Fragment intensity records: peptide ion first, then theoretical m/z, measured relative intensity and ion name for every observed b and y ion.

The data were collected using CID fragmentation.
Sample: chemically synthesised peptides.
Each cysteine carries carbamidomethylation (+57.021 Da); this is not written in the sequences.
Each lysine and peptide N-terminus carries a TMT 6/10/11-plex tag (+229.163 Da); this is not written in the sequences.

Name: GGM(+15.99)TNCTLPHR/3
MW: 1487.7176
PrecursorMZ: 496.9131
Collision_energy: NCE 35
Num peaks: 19
175.119 7 y1
205.119 10 y3^2
261.661 4 y4^2
312.178 11 y2
344.213 28 b2
392.200 12 y6^2
409.231 100 y3
449.222 8 y7^2
522.315 27 y4
592.296 8 b4
601.774 2 y10^2
623.362 33 y5
657.810 15 b10^2
706.339 21 b5
783.393 19 y6
866.370 2 b6
897.436 1 y7
967.417 4 b7
1080.502 4 b8

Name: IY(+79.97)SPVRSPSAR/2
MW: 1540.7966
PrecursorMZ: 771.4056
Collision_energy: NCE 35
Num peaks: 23
246.156 4 y2
333.188 4 y3
343.254 33 b1
430.241 62 y4
435.251 3 y8^2
478.767 8 y9^2
513.273 7 b6^2
517.273 87 y5
556.789 2 b7^2
586.284 38 b2
600.282 18 y10^2
605.315 5 b8^2
648.831 5 b9^2
673.316 56 b3
684.350 45 b10^2
869.437 100 b5
956.527 26 y9
1025.538 58 b6
1112.570 20 b7
1199.557 73 y10
1209.623 6 b8
1296.655 1 b9
1367.692 17 b10

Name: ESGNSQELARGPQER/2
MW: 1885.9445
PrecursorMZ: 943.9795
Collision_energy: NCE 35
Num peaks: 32
359.213 8 b1
446.245 5 b2
463.762 2 y8^2
503.266 3 b3
529.273 8 y4
586.294 34 y5
617.309 10 b4
635.829 4 y11^2
651.336 6 b10^2
679.847 3 b11^2
692.850 2 y12^2
704.341 6 b5
721.361 9 y13^2
728.373 1 b12^2
742.395 3 y6
764.877 100 y14^2
792.402 11 b13^2
813.433 2 y7
832.400 13 b6
856.924 81 b14^2
926.517 77 y8
961.442 27 b7
1055.559 1 y9
1074.526 13 b8
1145.564 14 b9
1183.618 1 y10
1270.650 3 y11
1301.665 18 b10
1358.686 4 b11
1528.746 2 y14
1583.797 2 b13
1712.840 23 b14

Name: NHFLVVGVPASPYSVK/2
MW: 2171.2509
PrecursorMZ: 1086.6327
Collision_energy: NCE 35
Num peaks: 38
344.213 3 b1
376.276 23 y1
475.344 4 y2
481.272 14 b2
562.376 12 y3
588.845 2 y9^2
628.340 32 b3
632.374 1 b10^2
675.890 1 b11^2
716.424 10 y12^2
724.417 5 b12^2
725.440 7 y4
741.424 54 b4
822.492 38 y5
840.493 83 b5
846.500 1 y14^2
849.464 2 b14^2
898.998 2 b15^2
909.524 27 y6
915.030 16 y15^2
939.561 81 b6
980.561 7 y7
996.583 69 b7
1077.614 100 y8
1095.651 32 b8
1176.683 9 y9
1192.704 2 b9
1233.704 73 y10
1263.741 4 b10
1332.772 65 y11
1350.773 12 b11
1431.841 21 y12
1544.925 13 y13
1610.889 2 b13
1691.993 3 y14
1697.921 3 b14
1796.990 7 b15
1829.052 1 y15